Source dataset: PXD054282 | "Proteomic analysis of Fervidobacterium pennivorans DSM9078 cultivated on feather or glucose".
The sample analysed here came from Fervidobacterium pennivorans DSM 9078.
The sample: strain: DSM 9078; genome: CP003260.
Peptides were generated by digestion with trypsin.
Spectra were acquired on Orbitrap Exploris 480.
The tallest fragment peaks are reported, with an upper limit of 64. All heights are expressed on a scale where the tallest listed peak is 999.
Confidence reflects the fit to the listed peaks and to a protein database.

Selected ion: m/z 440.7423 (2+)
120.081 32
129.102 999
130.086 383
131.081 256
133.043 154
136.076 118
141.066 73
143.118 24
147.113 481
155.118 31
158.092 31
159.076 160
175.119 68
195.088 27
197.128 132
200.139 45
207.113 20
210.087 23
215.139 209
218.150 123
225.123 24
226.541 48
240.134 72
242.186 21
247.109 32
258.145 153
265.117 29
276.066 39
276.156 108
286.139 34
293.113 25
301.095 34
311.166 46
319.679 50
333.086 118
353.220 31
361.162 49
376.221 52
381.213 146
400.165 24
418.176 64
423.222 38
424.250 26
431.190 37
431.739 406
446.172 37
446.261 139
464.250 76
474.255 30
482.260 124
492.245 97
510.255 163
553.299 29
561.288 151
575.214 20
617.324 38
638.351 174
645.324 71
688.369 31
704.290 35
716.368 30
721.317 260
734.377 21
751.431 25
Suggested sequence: ELKEYAK (secure)
Monoisotopic mass: 879.4702 Da
Bonds covered: 6 of 6
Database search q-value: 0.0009
From protein: CRISPR-associated protein, Cmr2 family (Ferpe_1536, H9UDL1)
Location: 790-796
Measured neutral mass: 879.470 Da
Order not shown by the fragments: none
Annotated peaks: y1-H2O 129.102, y1-NH3 130.086, Y immonium 136.076, y1 147.113, y2-H2O 200.139, a2 215.139, y2 218.150, b2-H2O 225.123, KE-H2O internal 240.134, LK internal 242.186, KE internal 258.145, EY-CO internal 265.117, EY internal 293.113, y5-NH3^2 311.166, y5^2 319.679, b3-H2O 353.220, y6^2 376.221, y3 381.213, precursor-H2O^2 431.739, b4-H2O 482.260, y4-H2O 492.245, y4 510.255, y5 638.351, b5-H2O 645.324, b6-H2O 716.368, b6 734.377, y6 751.431